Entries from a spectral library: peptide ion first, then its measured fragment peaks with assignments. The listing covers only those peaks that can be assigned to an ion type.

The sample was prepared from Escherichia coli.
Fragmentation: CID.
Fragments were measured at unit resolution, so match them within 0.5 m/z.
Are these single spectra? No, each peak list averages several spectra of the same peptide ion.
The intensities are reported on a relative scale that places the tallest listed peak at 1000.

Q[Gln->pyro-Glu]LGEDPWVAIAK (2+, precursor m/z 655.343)
218.20; 237 [y2]
331.30; 135 [y3]
402.30; 435 [y4]
403.30; 65 [y4 iso1]
411.10; 127 [b4]
498.10; 36 [a5]
501.40; 134 [y5]
502.40; 32 [y5 iso1]
508.20; 57 [b5-H2O]
526.20; 401 [b5]
527.20; 79 [b5 iso1]
543.40; 157 [y10²⁺]
623.40; 34 [b6]
687.50; 40 [y6]
781.30; 41 [a7]
784.50; 1000 [y7]
785.50; 356 [y7 iso1]
791.30; 33 [b7-H2O]
809.20; 137 [b7]
810.20; 47 [b7 iso1]
890.30; 99 [b8-H2O]
899.50; 740 [y8]
900.50; 284 [y8 iso1]
908.20; 467 [b8]
909.30; 166 [b8 iso1]
979.30; 246 [b9]
980.30; 94 [b9 iso1]
1092.30; 769 [b10]
1093.30; 325 [b10 iso1]
Est. probability: 99%

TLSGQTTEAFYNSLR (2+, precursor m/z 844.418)
375.30; 179 [y3]
469.20; 97 [b5-H2O]
487.20; 86 [b5]
489.30; 504 [y4]
490.40; 98 [y4 iso1]
570.20; 118 [b6-H2O]
635.30; 93 [y5-NH3]
652.30; 1000 [y5]
653.30; 282 [y5 iso1]
737.30; 583 [y13²⁺]
782.30; 164 [y6-NH3]
799.30; 822 [y6]
800.30; 518 [y6 iso1]
818.40; 274 [b8]
819.30; 95 [b8 iso1]
835.60; 314 [p-H2O²⁺]
870.40; 869 [y7]
871.40; 511 [y7 iso1]
889.30; 229 [b9]
999.40; 516 [y8]
1000.30; 294 [y8 iso1]
1036.30; 152 [b10]
1037.20; 75 [b10 iso1]
1100.40; 541 [y9]
1101.50; 208 [y9 iso1]
1181.40; 140 [b11-H2O]
1199.40; 93 [b11]
1201.50; 527 [y10]
1202.50; 270 [y10 iso1]
1313.40; 80 [b12]
1386.50; 118 [y12]
1387.50; 80 [y12 iso1]
Est. probability: 99%